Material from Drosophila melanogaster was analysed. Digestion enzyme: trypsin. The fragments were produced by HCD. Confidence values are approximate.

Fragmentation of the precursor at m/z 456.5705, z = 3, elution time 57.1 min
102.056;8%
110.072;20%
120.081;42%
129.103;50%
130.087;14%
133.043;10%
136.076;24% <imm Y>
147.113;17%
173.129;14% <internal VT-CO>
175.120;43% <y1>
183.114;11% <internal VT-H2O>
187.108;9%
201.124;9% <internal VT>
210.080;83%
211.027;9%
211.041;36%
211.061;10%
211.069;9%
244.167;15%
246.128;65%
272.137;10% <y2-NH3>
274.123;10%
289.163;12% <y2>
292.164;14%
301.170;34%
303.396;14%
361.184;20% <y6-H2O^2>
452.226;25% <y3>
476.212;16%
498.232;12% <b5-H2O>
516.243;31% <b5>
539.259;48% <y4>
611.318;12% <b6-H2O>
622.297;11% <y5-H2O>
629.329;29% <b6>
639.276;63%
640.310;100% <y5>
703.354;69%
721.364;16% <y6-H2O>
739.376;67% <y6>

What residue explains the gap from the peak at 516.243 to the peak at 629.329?
The residue mass of leucine or isoleucine (L/I) is 113.084, which matches the gap of 113.086.

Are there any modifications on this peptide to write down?
No modification to report.

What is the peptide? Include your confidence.
GDKNTIVTSYNR
Conf.: 0.99